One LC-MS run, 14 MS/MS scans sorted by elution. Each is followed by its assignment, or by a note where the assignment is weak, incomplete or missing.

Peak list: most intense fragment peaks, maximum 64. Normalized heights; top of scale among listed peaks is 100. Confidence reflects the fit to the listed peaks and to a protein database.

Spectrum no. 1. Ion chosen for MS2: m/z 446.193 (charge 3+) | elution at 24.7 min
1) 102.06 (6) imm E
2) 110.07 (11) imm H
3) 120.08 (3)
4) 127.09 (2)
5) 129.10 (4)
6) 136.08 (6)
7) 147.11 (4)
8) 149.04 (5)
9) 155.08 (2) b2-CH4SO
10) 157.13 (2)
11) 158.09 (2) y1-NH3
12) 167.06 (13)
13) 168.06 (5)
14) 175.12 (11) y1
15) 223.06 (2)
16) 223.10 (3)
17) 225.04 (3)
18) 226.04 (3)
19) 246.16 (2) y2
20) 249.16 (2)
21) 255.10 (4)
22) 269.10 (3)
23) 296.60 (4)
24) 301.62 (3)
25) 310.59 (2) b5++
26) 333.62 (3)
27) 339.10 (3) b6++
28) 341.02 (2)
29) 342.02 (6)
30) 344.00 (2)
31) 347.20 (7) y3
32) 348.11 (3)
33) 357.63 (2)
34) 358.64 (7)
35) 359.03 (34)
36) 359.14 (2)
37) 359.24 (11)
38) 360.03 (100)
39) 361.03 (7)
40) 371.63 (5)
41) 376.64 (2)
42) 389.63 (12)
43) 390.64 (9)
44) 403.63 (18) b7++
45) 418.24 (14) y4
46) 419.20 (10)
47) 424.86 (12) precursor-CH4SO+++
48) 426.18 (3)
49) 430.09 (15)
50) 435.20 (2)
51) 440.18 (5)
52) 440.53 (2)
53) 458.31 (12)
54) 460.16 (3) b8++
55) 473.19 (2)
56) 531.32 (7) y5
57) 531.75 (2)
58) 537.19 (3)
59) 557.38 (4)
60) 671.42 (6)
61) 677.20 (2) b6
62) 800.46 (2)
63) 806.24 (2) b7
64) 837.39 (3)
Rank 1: M(ox)AHPEGELATAR, carrying a calcium ion in place of two protons (+37.947 Da) at an undetermined site (75%) or MAH(ox)PEGELATAR with a calcium ion in place of two protons (+37.947 Da) (unlocalised) (10%)

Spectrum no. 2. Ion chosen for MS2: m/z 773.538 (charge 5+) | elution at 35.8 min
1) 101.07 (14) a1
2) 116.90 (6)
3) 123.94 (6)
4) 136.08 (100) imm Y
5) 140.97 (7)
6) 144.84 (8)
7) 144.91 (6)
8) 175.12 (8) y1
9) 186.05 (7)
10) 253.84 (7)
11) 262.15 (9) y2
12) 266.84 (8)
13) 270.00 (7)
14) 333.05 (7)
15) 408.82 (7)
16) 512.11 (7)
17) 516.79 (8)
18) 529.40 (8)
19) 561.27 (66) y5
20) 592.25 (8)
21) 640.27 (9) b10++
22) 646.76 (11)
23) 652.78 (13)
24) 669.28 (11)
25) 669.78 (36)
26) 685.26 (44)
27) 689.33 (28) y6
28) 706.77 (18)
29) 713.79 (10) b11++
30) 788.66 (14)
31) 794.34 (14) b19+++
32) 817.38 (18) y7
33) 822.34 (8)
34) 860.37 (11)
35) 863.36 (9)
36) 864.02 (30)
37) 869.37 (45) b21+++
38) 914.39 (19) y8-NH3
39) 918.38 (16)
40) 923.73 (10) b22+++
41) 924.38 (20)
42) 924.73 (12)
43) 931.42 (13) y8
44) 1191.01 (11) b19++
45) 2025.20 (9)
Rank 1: QDQQQDDRQHM(ox)PAQEYHQTPQYYNQQGNQSR via the M+1 peak (80%) or QDQQQDDRQHMPAQEYH(ox)QTPQYYNQQGNQSR via the M+1 peak (5%)

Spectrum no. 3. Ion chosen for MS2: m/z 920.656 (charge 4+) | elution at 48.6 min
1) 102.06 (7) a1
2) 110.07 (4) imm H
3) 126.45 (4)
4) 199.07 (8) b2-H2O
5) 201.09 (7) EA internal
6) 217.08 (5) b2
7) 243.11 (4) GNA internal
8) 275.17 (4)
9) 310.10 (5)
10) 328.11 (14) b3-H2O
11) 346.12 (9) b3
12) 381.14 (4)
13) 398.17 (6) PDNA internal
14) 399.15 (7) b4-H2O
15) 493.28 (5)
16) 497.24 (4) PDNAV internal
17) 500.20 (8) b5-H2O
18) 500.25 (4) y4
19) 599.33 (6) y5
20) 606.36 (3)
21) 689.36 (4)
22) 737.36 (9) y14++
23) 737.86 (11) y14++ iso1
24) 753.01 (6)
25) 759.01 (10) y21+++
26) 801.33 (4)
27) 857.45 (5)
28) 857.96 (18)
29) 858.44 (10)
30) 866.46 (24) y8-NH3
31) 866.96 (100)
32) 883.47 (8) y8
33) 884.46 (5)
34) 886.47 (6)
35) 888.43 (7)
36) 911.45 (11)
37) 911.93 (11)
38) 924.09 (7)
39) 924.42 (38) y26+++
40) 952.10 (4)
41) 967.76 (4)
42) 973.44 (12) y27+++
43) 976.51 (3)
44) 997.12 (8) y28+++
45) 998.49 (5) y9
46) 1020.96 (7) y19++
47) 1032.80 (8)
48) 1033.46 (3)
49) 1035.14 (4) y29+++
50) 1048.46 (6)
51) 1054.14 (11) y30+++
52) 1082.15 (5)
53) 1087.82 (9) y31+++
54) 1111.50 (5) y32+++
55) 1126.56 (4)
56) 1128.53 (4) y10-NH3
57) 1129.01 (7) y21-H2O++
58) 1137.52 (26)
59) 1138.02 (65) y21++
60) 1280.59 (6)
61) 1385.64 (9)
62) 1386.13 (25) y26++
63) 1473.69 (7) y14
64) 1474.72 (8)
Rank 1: ESEATGNAM(ox)PDNAVPHGEEN(deam)HPSSGFDGQVVSHTR via the M+2 peak (40%) or ESEATGNAM(ox)PDNAVPHGEENHPSSGFDGQVVSHTR via the M+3 peak (35%) or ESEATGNAM(ox)PDN(deam)AVPHGEENHPSSGFDGQVVSHTR via the M+2 peak (10%)

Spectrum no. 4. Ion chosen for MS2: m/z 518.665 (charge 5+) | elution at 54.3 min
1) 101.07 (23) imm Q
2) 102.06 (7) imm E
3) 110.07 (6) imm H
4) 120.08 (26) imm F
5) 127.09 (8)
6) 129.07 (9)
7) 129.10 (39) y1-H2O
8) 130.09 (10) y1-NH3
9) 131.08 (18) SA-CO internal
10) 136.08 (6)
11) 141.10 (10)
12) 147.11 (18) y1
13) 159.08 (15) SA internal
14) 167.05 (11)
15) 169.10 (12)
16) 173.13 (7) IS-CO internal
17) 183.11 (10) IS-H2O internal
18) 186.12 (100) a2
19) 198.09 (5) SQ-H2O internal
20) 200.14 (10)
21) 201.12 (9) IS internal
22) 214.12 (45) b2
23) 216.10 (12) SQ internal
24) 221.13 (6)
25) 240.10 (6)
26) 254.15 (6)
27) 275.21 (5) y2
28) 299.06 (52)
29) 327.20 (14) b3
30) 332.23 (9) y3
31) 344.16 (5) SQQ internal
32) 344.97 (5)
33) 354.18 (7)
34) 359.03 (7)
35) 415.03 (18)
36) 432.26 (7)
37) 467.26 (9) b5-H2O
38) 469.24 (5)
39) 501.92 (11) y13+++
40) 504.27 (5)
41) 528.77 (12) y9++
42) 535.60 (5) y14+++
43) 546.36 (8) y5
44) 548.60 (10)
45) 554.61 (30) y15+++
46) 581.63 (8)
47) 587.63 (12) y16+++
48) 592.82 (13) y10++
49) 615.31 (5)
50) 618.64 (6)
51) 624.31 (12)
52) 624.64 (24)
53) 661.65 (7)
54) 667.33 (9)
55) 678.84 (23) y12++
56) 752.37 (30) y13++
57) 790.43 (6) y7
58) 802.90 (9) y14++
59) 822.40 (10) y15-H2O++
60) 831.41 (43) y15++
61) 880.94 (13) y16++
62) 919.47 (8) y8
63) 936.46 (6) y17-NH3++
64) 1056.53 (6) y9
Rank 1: NVISASQQVGTFGDKHEEDTLGKK via the M+1 peak (98%)
Share of listed intensity explained: 70%
Bond coverage: 15 of 23
Protein match: Uncharacterized protein (AXG93_2381s1380, A0A176VQ56)
Location: 367-390

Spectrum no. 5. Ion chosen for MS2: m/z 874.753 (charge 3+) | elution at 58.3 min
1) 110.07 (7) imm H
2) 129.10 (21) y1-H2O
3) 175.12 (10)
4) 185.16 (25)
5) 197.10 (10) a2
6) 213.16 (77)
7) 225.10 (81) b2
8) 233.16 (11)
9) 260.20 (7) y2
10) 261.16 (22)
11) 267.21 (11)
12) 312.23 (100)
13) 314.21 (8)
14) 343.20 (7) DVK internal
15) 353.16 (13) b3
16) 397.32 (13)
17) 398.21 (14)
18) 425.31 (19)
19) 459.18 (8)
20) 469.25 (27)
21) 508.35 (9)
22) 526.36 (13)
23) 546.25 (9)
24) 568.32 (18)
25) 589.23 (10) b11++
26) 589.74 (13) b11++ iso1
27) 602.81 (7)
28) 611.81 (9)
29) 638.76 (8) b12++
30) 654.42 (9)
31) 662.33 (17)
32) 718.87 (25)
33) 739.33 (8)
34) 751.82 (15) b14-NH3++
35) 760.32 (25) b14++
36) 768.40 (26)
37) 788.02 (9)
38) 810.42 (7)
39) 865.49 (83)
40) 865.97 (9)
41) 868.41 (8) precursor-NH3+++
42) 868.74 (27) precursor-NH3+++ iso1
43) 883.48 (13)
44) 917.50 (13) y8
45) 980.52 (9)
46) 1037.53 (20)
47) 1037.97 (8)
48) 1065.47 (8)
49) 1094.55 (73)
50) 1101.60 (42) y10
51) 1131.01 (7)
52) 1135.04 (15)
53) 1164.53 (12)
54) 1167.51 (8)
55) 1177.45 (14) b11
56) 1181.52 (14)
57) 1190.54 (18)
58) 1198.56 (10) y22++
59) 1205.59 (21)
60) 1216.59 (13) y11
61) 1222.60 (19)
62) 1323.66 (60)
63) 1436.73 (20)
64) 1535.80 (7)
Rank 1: SHQSNGNHAEDVKDPSPGLNEFLK via the M+2 peak (90%)
Share of listed intensity explained: 27%
Bond coverage: 8 of 23
Protein match: Thioredoxin domain-containing protein (AXG93_17s1020, A0A176VHX6)
Location: 138-161

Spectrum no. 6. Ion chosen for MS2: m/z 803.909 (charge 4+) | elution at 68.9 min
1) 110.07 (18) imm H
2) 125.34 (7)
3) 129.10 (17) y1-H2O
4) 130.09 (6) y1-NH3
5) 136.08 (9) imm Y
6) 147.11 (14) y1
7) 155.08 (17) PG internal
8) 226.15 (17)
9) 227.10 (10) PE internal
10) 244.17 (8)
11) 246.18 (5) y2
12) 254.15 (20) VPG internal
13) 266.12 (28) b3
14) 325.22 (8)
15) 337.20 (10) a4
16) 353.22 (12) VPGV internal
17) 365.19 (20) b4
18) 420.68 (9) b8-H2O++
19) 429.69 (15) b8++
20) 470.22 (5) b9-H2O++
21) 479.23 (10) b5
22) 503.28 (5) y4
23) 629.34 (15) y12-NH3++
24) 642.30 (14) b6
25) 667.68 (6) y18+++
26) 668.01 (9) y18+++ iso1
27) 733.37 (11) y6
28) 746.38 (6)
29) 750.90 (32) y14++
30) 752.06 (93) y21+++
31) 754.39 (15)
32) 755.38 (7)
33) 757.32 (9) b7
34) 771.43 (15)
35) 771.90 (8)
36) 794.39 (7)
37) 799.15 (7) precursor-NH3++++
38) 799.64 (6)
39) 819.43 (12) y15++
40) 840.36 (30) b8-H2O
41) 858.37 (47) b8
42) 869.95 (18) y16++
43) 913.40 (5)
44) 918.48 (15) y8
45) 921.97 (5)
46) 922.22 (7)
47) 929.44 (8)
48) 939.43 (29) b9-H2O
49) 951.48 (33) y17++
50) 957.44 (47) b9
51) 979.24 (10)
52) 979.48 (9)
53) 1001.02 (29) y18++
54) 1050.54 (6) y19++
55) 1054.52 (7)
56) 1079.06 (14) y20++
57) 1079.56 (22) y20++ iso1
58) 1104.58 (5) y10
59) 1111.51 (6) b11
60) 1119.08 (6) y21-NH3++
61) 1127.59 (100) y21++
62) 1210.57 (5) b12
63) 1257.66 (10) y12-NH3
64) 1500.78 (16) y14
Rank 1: AGHVNYDTVPGVVYTHPEVASVGKTEEQVK via the M+2 peak (99%)
Share of listed intensity explained: 85%
Bond coverage: 20 of 29
Protein match: Dihydrolipoyl dehydrogenase (AXG93_2015s1160, A0A176W2X0)
Location: 392-421

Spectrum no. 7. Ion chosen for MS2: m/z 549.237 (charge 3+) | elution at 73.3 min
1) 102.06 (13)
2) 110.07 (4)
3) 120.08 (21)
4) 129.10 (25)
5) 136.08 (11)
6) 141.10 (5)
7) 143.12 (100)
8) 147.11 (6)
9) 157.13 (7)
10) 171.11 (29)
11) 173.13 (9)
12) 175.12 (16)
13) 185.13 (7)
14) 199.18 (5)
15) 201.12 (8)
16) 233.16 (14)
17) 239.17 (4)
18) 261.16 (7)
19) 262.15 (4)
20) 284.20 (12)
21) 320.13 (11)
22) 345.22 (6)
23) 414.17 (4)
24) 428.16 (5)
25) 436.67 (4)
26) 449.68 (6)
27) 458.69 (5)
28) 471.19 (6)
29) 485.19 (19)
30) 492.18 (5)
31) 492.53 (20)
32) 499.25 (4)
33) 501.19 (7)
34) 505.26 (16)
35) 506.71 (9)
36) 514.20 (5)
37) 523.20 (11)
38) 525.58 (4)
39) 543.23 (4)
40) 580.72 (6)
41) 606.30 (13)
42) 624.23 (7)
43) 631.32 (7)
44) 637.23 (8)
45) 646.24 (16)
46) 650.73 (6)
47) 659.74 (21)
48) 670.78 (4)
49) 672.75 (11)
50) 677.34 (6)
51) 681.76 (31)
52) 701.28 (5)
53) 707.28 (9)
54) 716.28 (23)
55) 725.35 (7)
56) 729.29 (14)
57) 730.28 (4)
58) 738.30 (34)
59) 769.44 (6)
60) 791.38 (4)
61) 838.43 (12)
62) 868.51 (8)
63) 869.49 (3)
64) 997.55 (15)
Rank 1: no peptide assigned

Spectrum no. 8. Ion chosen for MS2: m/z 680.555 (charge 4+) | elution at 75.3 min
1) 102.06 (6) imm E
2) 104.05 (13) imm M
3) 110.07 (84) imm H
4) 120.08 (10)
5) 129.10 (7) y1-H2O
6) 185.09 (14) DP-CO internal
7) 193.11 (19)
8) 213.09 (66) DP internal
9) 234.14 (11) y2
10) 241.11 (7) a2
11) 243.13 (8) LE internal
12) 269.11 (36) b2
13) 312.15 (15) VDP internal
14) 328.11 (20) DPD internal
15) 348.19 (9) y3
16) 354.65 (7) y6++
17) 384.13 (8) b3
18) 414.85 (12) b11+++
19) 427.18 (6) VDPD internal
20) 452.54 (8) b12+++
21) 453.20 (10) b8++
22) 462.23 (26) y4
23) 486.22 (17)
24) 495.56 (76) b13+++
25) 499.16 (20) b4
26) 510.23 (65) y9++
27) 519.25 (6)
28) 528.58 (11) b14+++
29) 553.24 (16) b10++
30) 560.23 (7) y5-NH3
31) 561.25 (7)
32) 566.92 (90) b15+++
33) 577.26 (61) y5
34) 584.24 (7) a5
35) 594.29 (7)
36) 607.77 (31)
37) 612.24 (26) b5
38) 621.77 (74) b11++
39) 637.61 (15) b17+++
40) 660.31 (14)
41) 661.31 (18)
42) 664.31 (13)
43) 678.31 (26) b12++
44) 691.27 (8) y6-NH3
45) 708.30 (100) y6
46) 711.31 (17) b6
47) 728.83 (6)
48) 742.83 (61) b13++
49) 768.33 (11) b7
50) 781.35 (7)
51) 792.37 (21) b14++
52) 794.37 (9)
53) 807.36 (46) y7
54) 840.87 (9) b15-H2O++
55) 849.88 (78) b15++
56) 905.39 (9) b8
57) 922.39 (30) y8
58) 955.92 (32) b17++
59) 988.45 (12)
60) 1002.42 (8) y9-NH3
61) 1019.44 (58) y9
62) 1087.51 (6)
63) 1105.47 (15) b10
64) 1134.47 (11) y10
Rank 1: HMDDLVGHAEHLEVDPDVMDNNSK via the M+2 peak (99%)
Share of listed intensity explained: 88%
Bond coverage: 20 of 23
Protein match: glutamate synthase (NADH) (Mp_1g25420, A0AAF6AU64)
Location: 1344-1367

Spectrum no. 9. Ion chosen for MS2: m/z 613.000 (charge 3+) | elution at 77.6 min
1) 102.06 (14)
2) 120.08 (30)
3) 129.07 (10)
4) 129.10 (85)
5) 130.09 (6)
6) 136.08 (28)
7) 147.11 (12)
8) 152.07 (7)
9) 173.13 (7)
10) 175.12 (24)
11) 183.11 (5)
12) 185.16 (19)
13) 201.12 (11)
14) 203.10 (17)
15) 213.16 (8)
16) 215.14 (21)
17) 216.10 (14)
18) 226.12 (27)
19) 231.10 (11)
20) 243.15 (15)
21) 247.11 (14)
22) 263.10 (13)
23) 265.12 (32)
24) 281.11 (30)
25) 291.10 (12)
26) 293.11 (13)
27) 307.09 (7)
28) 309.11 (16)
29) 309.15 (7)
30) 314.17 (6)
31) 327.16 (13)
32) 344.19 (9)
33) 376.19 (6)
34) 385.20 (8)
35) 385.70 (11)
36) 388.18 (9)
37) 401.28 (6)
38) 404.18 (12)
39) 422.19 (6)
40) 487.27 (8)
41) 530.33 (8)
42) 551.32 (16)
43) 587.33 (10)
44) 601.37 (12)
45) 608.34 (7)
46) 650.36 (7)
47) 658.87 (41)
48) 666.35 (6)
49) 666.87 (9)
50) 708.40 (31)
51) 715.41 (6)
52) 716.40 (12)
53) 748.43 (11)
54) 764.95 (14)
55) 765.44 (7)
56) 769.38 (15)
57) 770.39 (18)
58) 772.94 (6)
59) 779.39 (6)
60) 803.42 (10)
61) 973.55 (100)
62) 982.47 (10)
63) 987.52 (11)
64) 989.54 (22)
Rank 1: no reliable match

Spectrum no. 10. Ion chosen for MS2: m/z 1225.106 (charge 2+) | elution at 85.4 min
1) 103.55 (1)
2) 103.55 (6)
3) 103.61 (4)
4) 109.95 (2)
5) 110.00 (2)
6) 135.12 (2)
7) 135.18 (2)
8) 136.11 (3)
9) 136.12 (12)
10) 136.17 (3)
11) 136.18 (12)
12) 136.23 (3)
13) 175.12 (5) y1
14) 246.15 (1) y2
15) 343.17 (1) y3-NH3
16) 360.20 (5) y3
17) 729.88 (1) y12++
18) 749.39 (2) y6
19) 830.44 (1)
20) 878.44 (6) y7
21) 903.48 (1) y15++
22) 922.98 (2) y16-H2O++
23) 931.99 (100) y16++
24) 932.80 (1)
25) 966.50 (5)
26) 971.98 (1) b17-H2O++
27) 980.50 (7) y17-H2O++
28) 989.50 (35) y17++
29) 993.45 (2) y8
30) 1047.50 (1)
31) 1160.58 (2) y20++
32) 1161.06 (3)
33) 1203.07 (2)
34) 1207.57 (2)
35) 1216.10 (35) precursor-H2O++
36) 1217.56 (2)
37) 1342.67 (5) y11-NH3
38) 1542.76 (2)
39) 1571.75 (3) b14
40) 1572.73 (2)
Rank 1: EVQDN(deam)GFVTVPLRDEFLENAR (40%)

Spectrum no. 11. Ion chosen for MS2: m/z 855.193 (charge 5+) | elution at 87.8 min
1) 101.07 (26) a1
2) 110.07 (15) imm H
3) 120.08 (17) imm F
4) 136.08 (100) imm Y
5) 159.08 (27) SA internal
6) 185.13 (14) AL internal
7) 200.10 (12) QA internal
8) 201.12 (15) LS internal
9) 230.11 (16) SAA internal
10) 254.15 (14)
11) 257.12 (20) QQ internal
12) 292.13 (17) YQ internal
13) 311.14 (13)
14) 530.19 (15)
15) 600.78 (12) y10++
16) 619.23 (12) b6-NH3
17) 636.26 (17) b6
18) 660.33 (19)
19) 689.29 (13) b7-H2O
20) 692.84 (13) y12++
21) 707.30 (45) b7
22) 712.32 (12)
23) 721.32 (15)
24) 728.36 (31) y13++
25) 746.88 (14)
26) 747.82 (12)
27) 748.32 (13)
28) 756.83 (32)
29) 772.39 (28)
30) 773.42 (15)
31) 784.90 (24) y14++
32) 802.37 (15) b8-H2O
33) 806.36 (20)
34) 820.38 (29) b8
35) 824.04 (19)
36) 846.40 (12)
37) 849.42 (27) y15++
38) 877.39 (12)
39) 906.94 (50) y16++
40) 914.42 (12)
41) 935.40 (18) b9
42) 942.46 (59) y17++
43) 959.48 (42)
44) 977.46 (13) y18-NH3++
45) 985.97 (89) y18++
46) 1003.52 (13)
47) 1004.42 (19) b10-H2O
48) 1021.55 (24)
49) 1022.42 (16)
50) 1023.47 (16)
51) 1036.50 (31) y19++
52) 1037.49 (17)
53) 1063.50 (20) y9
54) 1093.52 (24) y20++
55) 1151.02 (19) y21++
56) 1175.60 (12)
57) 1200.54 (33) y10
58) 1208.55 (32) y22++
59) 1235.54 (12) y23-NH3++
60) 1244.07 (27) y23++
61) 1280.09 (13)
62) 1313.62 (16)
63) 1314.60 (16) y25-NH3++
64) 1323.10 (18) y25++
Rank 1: QGDYTAALDSYQQALSAADDNTSADEIAALHSNC(cam)SFAHLK via the M+2 peak (99%)
Share of listed intensity explained: 69%
Bond coverage: 19 of 39
Protein match: Metallo-beta-lactamase domain-containing protein (AXG93_3960s1260, A0A176VJW4)
Location: 14-53

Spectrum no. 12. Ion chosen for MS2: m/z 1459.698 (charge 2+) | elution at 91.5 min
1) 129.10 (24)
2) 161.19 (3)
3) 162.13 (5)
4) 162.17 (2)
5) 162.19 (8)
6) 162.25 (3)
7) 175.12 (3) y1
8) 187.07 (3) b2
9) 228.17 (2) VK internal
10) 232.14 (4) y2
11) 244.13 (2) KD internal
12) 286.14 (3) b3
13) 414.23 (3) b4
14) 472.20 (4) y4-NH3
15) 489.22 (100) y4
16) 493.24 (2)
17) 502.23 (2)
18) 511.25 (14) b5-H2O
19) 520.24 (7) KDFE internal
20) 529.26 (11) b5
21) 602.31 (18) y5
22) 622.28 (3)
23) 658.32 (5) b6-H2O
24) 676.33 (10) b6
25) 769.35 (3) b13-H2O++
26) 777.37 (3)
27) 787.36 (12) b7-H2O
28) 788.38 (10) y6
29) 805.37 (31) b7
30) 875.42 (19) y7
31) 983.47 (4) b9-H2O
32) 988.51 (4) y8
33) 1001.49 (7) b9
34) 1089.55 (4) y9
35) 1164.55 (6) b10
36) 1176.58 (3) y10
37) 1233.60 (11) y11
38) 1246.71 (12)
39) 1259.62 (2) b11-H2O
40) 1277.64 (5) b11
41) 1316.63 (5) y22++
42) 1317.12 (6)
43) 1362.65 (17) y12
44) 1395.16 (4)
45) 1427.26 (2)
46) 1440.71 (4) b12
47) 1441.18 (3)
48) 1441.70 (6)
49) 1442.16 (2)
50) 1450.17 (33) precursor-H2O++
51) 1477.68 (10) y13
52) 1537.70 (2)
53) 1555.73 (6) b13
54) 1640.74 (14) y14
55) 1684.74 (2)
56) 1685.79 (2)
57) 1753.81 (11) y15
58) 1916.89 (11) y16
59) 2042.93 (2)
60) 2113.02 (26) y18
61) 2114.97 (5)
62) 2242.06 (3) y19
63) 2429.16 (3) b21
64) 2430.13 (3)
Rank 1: EGVKDFEPVYLYDEGSTISWIPC(cam)GR via the M+1 peak (99%)
Share of listed intensity explained: 81%
Bond coverage: 21 of 24
Protein match: Phosphoribulokinase (AXG93_4225s1160, A0A176WTE0)
Location: 309-333

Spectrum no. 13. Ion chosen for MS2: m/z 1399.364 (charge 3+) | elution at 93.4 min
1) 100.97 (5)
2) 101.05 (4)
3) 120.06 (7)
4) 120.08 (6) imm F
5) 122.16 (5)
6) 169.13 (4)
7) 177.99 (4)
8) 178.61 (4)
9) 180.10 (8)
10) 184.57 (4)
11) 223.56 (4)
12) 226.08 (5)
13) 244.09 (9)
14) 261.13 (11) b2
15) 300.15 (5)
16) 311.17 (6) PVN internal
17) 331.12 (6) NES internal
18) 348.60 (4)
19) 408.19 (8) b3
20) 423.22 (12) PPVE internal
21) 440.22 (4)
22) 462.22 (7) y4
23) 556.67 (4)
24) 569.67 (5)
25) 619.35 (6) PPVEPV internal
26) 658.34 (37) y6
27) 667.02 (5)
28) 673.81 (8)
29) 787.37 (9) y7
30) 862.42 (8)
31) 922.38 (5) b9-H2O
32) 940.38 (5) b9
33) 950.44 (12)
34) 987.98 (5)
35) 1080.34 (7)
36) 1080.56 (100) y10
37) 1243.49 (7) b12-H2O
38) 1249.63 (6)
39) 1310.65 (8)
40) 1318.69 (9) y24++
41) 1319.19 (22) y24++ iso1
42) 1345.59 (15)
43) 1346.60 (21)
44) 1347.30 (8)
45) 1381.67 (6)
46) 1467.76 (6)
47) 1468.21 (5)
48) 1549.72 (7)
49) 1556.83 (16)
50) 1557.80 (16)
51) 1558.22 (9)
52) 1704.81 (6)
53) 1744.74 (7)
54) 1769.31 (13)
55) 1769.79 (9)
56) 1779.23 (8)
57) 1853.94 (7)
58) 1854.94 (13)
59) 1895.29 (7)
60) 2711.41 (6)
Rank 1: LM(ox)FMDGTGAYSAPAEPPIPVHVKDEPFTVPPVEPVNESL via the M+2 peak (60%)

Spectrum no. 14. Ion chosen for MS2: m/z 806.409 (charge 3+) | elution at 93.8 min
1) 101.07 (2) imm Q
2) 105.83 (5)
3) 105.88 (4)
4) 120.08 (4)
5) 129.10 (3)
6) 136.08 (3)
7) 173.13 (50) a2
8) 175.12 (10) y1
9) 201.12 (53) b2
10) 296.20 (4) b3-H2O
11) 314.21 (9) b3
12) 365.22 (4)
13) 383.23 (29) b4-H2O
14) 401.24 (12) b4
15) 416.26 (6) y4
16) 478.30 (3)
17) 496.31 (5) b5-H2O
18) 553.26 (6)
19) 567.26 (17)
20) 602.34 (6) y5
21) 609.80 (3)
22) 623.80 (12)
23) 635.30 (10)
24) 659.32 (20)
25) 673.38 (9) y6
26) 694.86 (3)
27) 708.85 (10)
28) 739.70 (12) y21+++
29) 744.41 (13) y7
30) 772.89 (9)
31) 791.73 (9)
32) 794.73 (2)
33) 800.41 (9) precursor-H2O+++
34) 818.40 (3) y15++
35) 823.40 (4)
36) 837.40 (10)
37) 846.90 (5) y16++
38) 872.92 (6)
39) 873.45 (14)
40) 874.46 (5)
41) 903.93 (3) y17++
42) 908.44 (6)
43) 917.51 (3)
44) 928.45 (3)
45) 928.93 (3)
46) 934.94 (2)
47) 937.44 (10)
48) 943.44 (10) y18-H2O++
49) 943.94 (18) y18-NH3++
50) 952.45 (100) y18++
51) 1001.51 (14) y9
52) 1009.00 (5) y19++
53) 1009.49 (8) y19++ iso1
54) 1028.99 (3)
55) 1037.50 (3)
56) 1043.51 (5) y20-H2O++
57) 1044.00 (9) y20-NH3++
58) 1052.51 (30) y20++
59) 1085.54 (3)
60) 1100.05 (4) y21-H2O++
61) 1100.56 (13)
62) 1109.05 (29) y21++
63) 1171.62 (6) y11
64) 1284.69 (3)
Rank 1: TVISIPNGPSELAVQEAAWGLAR plus a calcium ion in place of two protons (+37.947 Da), site not determined (90%)
Protein match: Fructose-bisphosphate aldolase (AXG93_4542s1060, A0A176W271)
Location: 188-210

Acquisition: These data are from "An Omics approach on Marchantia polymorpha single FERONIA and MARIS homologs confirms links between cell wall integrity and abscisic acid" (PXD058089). The specimen is from Marchantia polymorpha. The digestion used trypsin. Peptides were fragmented with HCD and the spectra were recorded on Q Exactive Plus.